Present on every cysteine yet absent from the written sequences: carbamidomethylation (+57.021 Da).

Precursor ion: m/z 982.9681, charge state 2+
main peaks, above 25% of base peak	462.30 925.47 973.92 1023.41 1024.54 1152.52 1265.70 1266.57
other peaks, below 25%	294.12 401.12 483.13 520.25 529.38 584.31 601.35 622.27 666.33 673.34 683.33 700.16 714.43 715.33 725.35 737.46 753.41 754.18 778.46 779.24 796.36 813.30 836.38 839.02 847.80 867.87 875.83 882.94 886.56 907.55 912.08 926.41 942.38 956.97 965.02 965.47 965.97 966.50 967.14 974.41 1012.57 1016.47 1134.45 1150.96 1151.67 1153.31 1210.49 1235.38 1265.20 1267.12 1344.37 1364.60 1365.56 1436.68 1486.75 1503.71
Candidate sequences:
* TNANSLVLEGTQDCPAFK 0.99
Calculated mass: 1963.9309 Da | Matched intensity: 60% | Bonds covered: 9 of 17 | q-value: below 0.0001 | From protein: Uncharacterized protein (AB1Y20_007607, A0AB34IY90) | Organism: Prymnesium parvum | Order not shown by the fragments: T1-N4, S5-L6, G10-Q12, P15-A16, F17-K18
Assignments:
294.12  y2
462.30  y4
622.27  y5
737.46  y6
1023.41  y9
1152.52  y10
1265.70  y11
1364.60  y12
401.12  b4
601.35  b6
700.16  b7
813.30  b8
942.38  b9
1503.71  b14
1134.45  y10-H2O
584.31  b6-NH3
683.33  b7-NH3
796.36  b8-NH3
925.47  b9-NH3
1210.49  b12-H2O
1486.75  b14-NH3
973.92  p-H2O++
926.41  b9-NH3 isotope
1024.54  y9 isotope
1266.57  y11 isotope
1365.56  y12 isotope

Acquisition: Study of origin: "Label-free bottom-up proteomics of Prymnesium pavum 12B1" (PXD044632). Species sampled: Prymnesium parvum. Conditions of this sample: strain: 12B1; material: lyophilized cell pellet; extract: tryptic peptides (urea/SDS lysate). Cleaved with trypsin. The instrument was Orbitrap Fusion, and the fragmentation method was CID. Fragment masses are of low resolution, good to about 0.5 m/z.